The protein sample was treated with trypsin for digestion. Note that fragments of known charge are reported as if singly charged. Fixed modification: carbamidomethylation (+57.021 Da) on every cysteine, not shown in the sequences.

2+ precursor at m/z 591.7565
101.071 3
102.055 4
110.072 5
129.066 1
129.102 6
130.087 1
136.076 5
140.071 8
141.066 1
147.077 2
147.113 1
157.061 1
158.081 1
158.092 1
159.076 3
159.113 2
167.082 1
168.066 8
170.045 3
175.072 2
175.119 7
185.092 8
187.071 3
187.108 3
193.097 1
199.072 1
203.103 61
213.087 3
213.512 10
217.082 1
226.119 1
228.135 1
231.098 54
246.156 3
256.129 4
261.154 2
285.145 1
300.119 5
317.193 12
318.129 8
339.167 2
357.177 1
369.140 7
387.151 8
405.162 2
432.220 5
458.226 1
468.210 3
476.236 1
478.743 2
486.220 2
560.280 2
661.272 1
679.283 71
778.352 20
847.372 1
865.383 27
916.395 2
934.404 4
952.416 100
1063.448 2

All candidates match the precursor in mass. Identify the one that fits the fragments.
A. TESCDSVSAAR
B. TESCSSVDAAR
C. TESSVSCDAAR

The peptide is TESSVSCDAAR (C). b and y ion matches: 7 for A, 8 for B and 11 for C.

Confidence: high
Matched peaks: y1 = 175.119, y2 = 246.156, y3 = 317.193, y4 = 432.220, y6 = 679.283, y7 = 778.352, y8 = 865.383, y9 = 952.416, b2 = 231.098, b3 = 318.129, b4 = 405.162, y1-NH3 = 158.092, y6-H2O = 661.272, y8-H2O = 847.372, y9-H2O = 934.404, y10-H2O = 1063.448, b2-H2O = 213.087, b3-H2O = 300.119, b4-H2O = 387.151, b5-H2O = 486.220, a2 = 203.103, internal-SS-CO = 147.077, internal-SS-H2O = 157.061, internal-DA-CO = 159.076, internal-SV-CO = 159.113, internal-SS = 175.072, internal-DA = 187.071, internal-SV = 187.108, internal-ES-H2O = 199.072, internal-ES = 217.082, imm(E) = 102.055